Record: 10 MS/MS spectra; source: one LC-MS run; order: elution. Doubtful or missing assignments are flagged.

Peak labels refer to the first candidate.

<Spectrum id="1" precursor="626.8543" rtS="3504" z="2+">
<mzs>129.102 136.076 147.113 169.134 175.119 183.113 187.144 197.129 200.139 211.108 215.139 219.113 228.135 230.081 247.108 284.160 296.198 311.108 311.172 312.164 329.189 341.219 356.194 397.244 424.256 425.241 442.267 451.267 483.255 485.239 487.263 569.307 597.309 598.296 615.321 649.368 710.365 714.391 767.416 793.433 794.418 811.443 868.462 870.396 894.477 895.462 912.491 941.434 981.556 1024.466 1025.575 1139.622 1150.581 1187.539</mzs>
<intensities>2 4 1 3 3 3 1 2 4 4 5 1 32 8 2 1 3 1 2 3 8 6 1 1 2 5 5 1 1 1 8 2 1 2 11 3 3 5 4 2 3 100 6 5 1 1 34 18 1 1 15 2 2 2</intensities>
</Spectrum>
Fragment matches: int PV-CO = 169.134 | y1 = 175.119 | int IT-CO = 187.144 | int PV = 197.129 | a2 = 200.139 | b2-NH3 = 211.108 | int IT = 215.139 | b2 = 228.135 | y3-NH3 = 312.164 | b3 = 341.219 | b4-H2O = 424.256 | b4-NH3 = 425.241 | b4 = 442.267 | int PVQGT = 483.255 | y5 = 487.263 | y6-H2O = 597.309 | y6-NH3 = 598.296 | y6 = 615.321 | y7 = 714.391 | y8-H2O = 793.433 | y8-NH3 = 794.418 | y8 = 811.443 | y9-H2O = 894.477 | y9-NH3 = 895.462 | y9 = 912.491 | y10 = 1025.575 | y11 = 1139.622
Rank 1: LNITPVQGTPGR
Chance of being right: 0.99
Formula: C54H93N17O17
Matched intensity: 75%

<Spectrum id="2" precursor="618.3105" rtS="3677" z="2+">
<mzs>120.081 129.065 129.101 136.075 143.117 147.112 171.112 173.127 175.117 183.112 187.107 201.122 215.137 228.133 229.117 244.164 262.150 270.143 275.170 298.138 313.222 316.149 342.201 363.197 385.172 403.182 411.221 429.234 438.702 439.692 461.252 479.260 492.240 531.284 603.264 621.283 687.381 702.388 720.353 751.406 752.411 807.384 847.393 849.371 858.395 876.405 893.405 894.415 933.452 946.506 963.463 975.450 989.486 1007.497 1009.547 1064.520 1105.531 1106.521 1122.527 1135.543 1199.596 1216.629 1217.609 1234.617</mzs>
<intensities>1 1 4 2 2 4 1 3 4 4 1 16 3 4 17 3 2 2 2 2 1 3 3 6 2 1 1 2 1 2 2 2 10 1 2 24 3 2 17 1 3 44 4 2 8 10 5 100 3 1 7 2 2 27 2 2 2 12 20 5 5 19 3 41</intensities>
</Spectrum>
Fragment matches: -
Rank 1: no peptide assigned

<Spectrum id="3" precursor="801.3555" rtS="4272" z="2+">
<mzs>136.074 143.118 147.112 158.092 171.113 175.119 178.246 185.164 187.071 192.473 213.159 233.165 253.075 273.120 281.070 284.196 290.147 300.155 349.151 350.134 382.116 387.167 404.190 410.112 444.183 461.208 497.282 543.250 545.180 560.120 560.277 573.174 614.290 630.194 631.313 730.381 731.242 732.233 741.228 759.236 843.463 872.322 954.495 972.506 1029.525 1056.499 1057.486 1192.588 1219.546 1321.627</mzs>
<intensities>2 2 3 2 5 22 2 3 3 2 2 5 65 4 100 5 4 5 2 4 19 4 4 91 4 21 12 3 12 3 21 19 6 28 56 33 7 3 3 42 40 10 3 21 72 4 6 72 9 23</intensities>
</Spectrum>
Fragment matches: imm(Y) = 136.074 | int VA-CO = 143.118 | y1-NH3 = 158.092 | int VA = 171.113 | y1 = 175.119 | int LV-CO = 185.164 | int GE = 187.071 | int LV = 213.159 | a2 = 253.075 | y2-NH3 = 273.120 | b2 = 281.070 | int LVA = 284.196 | y2 = 290.147 | int GEL = 300.155 | int EYG = 350.134 | a3 = 382.116 | y3 = 404.190 | b3 = 410.112 | y4-NH3 = 444.183 | y4 = 461.208 | y5-NH3 = 543.250 | a4 = 545.180 | y5 = 560.277 | b4 = 573.174 | y6-NH3 = 614.290 | b5 = 630.194 | y6 = 631.313 | y7 = 730.381 | a6 = 731.242 | b6-H2O = 741.228 | b6 = 759.236 | y8 = 843.463 | b7 = 872.322 | y9-H2O = 954.495 | y9 = 972.506 | y10 = 1029.525 | y11 = 1192.588 | y12 = 1321.627
Rank 1: C[Pyro-carbamidomethyl]HEYGELVAVGNDR
Chance of being right: 0.75

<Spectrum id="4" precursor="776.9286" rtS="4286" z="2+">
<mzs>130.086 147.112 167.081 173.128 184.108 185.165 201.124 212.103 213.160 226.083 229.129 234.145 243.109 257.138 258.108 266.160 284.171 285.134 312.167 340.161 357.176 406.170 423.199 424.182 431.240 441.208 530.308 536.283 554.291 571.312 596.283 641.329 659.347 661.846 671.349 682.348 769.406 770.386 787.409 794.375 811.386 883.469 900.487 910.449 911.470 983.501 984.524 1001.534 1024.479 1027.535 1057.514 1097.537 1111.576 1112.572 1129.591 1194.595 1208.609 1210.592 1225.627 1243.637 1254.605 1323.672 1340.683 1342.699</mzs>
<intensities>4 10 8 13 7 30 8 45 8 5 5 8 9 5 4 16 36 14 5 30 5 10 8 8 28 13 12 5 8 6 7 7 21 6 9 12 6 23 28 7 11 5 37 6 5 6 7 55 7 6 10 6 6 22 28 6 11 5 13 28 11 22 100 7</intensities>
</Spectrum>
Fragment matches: y1-NH3 = 130.086 | y1 = 147.112 | int PN-CO = 184.108 | a2 = 185.165 | int PN = 212.103 | b2 = 213.160 | int NQ = 243.109 | int FH-CO = 257.138 | int QE = 258.108 | y2-H2O = 266.160 | y2 = 284.171 | int FH = 285.134 | int PNQ = 340.161 | int QEV = 357.176 | y3 = 431.240 | int PNQT = 441.208 | y4 = 530.308 | int PNQTL = 554.291 | y5-H2O = 641.329 | y5 = 659.347 | y11-H2O++ = 661.846 | int PNQTLQ = 682.348 | y6-H2O = 769.406 | y6-NH3 = 770.386 | y6 = 787.409 | y7-NH3 = 883.469 | y7 = 900.487 | y8-NH3 = 984.524 | y8 = 1001.534 | y9-H2O = 1111.576 | y9-NH3 = 1112.572 | y9 = 1129.591 | y10-H2O = 1225.627 | y10 = 1243.637 | y11-NH3 = 1323.672 | y11 = 1340.683
Rank 1: IVPNQTLQEVFHK
Chance of being right: 0.75

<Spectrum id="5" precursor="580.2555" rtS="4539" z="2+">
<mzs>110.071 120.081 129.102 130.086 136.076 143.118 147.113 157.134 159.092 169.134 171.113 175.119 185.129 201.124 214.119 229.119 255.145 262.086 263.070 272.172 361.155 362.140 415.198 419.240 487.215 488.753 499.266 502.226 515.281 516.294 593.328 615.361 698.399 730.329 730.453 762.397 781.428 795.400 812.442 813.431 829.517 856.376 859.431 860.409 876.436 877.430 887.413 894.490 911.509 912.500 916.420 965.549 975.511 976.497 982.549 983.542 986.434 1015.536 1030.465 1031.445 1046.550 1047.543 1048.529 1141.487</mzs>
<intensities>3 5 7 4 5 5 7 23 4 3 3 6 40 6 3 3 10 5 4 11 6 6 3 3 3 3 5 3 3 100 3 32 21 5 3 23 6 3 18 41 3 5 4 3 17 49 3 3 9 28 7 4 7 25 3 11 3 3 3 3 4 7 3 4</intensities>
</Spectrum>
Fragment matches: imm(F) = 120.081 | y1-H2O = 129.102 | y1-NH3 = 130.086 | y1 = 147.113 | imm(W) = 159.092 | y5 = 593.328 | y6 = 730.329 | y7 = 916.420 | y8 = 1030.465
Rank 1: ENWDIGFEK, carrying a sodium ion in place of a proton (+21.982 Da) at an undetermined site
Chance of being right: 0.40

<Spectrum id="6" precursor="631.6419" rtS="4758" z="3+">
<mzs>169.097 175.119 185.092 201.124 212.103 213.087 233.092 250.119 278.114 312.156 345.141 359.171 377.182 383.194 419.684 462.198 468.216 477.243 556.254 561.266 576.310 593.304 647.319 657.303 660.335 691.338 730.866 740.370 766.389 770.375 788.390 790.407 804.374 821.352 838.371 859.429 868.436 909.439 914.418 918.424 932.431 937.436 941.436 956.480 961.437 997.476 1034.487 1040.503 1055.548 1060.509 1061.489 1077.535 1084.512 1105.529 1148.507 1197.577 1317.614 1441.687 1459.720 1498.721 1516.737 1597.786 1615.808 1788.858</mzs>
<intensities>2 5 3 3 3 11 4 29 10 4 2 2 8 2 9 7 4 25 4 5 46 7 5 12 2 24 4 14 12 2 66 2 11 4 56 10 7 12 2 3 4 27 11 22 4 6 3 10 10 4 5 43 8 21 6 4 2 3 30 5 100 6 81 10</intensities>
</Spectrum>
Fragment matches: int PA = 169.097 | y1 = 175.119 | int PD-CO = 185.092 | int GPG = 212.103 | int PD = 213.087 | a2 = 250.119 | b2 = 278.114 | int PDV = 312.156 | b3-H2O = 359.171 | b3 = 377.182 | int APDV = 383.194 | y5 = 477.243 | y6 = 576.310 | y7 = 691.338 | y8-H2O = 770.375 | y8 = 788.390 | b8-NH3 = 821.352 | b8 = 838.371 | y9 = 859.429 | a9 = 909.439 | b9 = 937.436 | y10 = 956.480 | b10 = 1034.487 | y11 = 1055.548 | a11 = 1077.535 | b11 = 1105.529 | b13 = 1317.614 | y15 = 1459.720 | y16-H2O = 1498.721 | y16 = 1516.737 | y17-H2O = 1597.786 | y17 = 1615.808
Rank 1: NYVGPGIDVPAPDVGTSGR + a sodium ion in place of a proton (+21.982 Da) (site open)
Chance of being right: 0.90

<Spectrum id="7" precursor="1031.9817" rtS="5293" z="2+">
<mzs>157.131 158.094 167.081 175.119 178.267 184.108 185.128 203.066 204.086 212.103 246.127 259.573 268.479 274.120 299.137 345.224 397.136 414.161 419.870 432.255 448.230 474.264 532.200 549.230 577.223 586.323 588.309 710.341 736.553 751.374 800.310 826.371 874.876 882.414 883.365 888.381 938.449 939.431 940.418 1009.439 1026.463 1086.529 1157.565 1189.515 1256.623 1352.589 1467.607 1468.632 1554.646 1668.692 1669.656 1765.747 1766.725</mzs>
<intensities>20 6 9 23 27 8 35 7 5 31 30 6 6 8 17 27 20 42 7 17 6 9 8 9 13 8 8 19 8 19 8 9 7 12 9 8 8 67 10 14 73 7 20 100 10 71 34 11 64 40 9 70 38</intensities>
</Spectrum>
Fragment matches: a2 = 157.131 | y1-NH3 = 158.094 | y1 = 175.119 | int PN-CO = 184.108 | b2 = 185.128 | int SD = 203.066 | int PN = 212.103 | y3 = 345.224 | int PNSD = 414.161 | y4 = 474.264 | int PNSDY = 577.223 | y5 = 588.309 | y6 = 751.374 | y7 = 882.414 | y15++ = 883.365 | y8 = 939.431 | y9-NH3 = 1009.439 | y9 = 1026.463 | y10 = 1189.515 | y11 = 1352.589 | y12 = 1467.607 | y13 = 1554.646 | y14 = 1668.692 | y15 = 1765.747
Rank 1: ALLPNSDYYSGMYNQ[Deamidated]GLR
Chance of being right: 0.75
Could also be: ALLPNSDYYSGMYN[Deamidated]QGLR (0.25)

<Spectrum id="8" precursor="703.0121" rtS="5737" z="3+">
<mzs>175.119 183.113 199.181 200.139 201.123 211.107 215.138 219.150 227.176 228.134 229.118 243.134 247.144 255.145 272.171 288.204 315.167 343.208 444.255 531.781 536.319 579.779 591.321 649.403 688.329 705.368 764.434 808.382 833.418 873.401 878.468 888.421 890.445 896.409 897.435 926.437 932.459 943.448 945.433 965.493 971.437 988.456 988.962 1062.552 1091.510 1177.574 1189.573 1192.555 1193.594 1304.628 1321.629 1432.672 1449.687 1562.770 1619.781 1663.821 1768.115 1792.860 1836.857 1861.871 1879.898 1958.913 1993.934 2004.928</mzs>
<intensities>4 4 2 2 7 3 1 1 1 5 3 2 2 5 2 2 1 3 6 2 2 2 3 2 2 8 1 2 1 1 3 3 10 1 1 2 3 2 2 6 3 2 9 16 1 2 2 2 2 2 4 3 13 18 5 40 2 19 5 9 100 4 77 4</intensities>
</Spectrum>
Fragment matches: -
Rank 1: not identified

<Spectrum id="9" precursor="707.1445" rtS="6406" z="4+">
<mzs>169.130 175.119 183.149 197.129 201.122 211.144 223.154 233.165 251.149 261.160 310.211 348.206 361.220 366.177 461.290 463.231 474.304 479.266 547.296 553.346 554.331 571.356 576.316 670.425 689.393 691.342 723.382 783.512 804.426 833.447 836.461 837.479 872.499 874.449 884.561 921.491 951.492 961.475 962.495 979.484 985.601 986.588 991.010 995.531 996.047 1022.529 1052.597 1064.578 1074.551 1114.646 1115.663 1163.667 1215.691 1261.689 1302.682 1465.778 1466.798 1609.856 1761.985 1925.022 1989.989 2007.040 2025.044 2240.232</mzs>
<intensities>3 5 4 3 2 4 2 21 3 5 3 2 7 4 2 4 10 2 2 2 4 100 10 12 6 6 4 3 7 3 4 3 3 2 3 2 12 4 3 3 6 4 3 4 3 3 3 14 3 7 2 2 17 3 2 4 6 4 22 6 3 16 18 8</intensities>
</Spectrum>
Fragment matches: y1 = 175.119 | int PI-CO = 183.149 | int PV = 197.129 | int PI = 211.144 | int IH-CO = 223.154 | a2 = 233.165 | int IH = 251.149 | b2 = 261.160 | int IPV = 310.211 | int PIH = 348.206 | y3 = 361.220 | int HIN[Deamidated] = 366.177 | int PIHI = 461.290 | int DPIH = 463.231 | y4 = 474.304 | int PVVGGH = 547.296 | y5-H2O = 553.346 | y5-NH3 = 554.331 | y5 = 571.356 | int PIHIN[Deamidated] = 576.316 | y6 = 670.425 | int PIHIN[Deamidated]I = 689.393 | b6 = 723.382 | y7 = 783.512 | b7 = 836.461 | y17-H2O++ = 872.499 | y8 = 884.561 | b8 = 951.492 | b18-H2O++ = 962.495 | y9 = 985.601 | b9 = 1064.578 | y10 = 1114.646 | y11 = 1215.691 | y14 = 1466.798 | y17 = 1761.985 | b19-H2O = 2025.044 | y21 = 2240.232
Rank 1: FIDPIHIN[Deamidated]IPVVGGHTETTIVPLVSR
Chance of being right: 0.90
Formula: C130H209N33O37
Matched intensity: 77%

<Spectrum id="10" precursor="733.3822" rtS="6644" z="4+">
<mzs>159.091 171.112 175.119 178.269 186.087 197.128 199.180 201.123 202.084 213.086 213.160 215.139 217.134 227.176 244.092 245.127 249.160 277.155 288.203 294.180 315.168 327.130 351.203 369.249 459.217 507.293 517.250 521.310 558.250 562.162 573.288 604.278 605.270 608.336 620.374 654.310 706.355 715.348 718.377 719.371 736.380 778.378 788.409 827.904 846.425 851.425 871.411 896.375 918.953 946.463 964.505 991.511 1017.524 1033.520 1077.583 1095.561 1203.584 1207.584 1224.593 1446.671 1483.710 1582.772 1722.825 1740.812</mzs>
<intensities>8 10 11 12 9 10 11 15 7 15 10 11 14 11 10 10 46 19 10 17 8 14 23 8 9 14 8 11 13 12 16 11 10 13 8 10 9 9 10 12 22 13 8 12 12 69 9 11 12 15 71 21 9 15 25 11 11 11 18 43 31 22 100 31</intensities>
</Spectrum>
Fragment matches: int AV = 171.112 | int LI-CO = 199.180 | int SL = 201.123 | int SN = 202.084 | int LI = 227.176 | int EN = 244.092 | a2 = 249.160 | b2 = 277.155 | y2 = 294.180 | int SNL = 315.168 | y4 = 521.310 | y5 = 608.336 | y6-H2O = 718.377 | y6-NH3 = 719.371 | y7 = 851.425 | b17-NH3++ = 918.953 | y8 = 964.505 | y9 = 1077.583 | b13 = 1483.710 | b14 = 1582.772 | b16-H2O = 1722.825 | b16 = 1740.812
Rank 1: LYSSSPLENHHFAVASLIIDQSNLFK
Chance of being right: 0.90
Formula: C134H204N34O40
Matched intensity: 51%
Specificity: one end was not made by the enzyme

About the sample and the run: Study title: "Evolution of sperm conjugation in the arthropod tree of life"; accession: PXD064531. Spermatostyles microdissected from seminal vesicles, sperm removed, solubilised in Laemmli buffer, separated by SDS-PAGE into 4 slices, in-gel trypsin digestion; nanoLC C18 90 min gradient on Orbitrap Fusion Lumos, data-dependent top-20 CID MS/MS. Sample conditions: organism: Cuerna striata; material: spermatostyles (pooled from several males); extract: SDS-PAGE gel slice, in-gel tryptic digest; fraction: gel slice 3. The digest was prepared with trypsin. Run on Orbitrap Fusion Lumos.